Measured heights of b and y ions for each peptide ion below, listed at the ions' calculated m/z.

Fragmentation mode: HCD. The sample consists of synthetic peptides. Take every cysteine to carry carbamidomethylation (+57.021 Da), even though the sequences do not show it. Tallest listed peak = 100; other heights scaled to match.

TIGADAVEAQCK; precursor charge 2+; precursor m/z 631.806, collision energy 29
```text
1) 147.113,"5" y1
2) 215.139,"39" b2
3) 272.160,"15" b3
4) 307.143,"8" y2
5) 343.198,"5" b4
6) 435.202,"6" y3
7) 458.225,"4" b5
8) 506.239,"13" y4
9) 524.740,"1" y10(2+)
10) 529.262,"2" b6
11) 581.282,"7" y11(2+)
12) 628.330,"2" b7
13) 635.282,"26" y5
14) 734.350,"18" y6
15) 805.387,"18" y7
16) 920.414,"21" y8
17) 991.451,"8" y9
18) 1048.473,"100" y10
```

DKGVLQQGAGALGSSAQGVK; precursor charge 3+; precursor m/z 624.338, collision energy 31
```text
1) 147.113,"19" y1
2) 244.129,"4" b2
3) 303.203,"6" y3
4) 400.219,"6" b4
5) 413.725,"7" b8(2+)
6) 423.738,"7" y9(2+)
7) 431.261,"3" y4
8) 449.243,"3" b9(2+)
9) 477.754,"10" b10(2+)
10) 502.298,"7" y5
11) 589.330,"11" y6
12) 641.362,"7" b6
13) 676.362,"21" y7
14) 733.384,"100" y8
15) 769.420,"4" b7
16) 846.468,"24" y9
17) 917.505,"5" y10
18) 954.500,"13" b10
19) 974.527,"14" y11
20) 1025.537,"27" b11
21) 1102.585,"6" y13
```

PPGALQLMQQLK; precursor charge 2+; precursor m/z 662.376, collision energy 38
```text
1) 147.113,"59" y1
2) 195.113,"8" b2
3) 252.134,"18" b3
4) 260.197,"43" y2
5) 323.171,"40" b4
6) 388.255,"17" y3
7) 436.255,"35" b5
8) 516.314,"20" y4
9) 564.314,"63" b6
10) 565.324,"11" y10(2+)
11) 613.850,"31" y11(2+)
12) 647.354,"40" y5
13) 677.398,"100" b7
14) 760.439,"51" y6
15) 808.439,"59" b8
16) 888.497,"30" y7
17) 936.497,"40" b9
18) 1001.581,"20" y8
19) 1064.556,"25" b10
20) 1072.618,"13" y9
21) 1129.640,"35" y10
22) 1226.693,"25" y11
```

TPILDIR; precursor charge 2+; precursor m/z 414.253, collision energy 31
```text
1) 175.119,"10" y1
2) 199.108,"12" b2
3) 288.203,"100" y2
4) 312.192,"6" b3
5) 315.203,"2" y5(2+)
6) 363.729,"48" y6(2+)
7) 403.230,"17" y3
8) 425.276,"1" b4
9) 516.314,"57" y4
10) 540.303,"4" b5
11) 629.398,"53" y5
12) 726.451,"17" y6
```

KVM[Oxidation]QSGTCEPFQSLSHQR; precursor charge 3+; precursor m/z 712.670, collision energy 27
```text
1) 175.119,"9" y1
2) 220.622,"2" y3(2+)
3) 228.171,"3" b2
4) 264.138,"3" y4(2+)
5) 303.178,"14" y2
6) 320.680,"2" y5(2+)
7) 364.196,"4" y6(2+)
8) 375.206,"4" b3
9) 428.225,"9" y7(2+)
10) 440.236,"13" y3
11) 519.223,"9" b9(2+)
12) 527.268,"37" y4
13) 550.286,"100" y9(2+)
14) 567.750,"11" b10(2+)
15) 590.297,"3" b5
16) 614.807,"3" y10(2+)
17) 640.353,"22" y5
18) 641.284,"6" b11(2+)
19) 647.318,"4" b6
20) 694.822,"7" y11(2+)
21) 705.313,"10" b12(2+)
22) 727.385,"55" y6
23) 748.366,"14" b7
24) 748.829,"8" b13(2+)
25) 773.857,"8" y13(2+)
26) 817.373,"16" y14(2+)
27) 855.443,"40" y7
28) 881.402,"3" y15(2+)
29) 908.396,"16" b8
30) 917.417,"4" b16(2+)
31) 954.920,"16" y16(2+)
32) 981.446,"3" b17(2+)
33) 1002.512,"12" y8
34) 1004.454,"10" y17(2+)
35) 1037.439,"61" b9
36) 1099.564,"37" y9
37) 1281.560,"3" b11
```

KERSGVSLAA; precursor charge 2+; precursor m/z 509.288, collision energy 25
```text
1) 161.092,"14" y2
2) 258.145,"1" b2
3) 274.176,"2" y3
4) 329.188,"1" b6(2+)
5) 361.208,"1" y4
6) 372.704,"4" b7(2+)
7) 414.246,"1" b3
8) 429.246,"46" b8(2+)
9) 464.764,"100" b9(2+)
10) 501.278,"6" b4
11) 558.299,"1" b5
12) 657.368,"6" b6
13) 744.400,"4" b7
14) 760.431,"2" y8
15) 857.484,"17" b8
16) 889.474,"4" y9
17) 928.521,"2" b9
```

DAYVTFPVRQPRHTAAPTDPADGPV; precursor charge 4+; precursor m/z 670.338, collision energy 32
```text
1) 118.086,"10" y1
2) 187.071,"17" b2
3) 215.139,"100" y2
4) 272.160,"25" y3
5) 350.135,"28" b3
6) 387.187,"6" y4
7) 449.203,"5" b4
8) 555.277,"6" y6
9) 604.316,"4" b16(3+)
10) 661.345,"4" y19(3+)
11) 708.692,"12" b19(3+)
12) 715.881,"3" b12(2+)
13) 741.043,"3" b20(3+)
14) 834.934,"3" b14(2+)
15) 870.452,"7" b15(2+)
16) 905.971,"26" b16(2+)
17) 991.514,"4" y19(2+)
18) 1005.021,"8" b18(2+)
19) 1062.535,"54" b19(2+)
```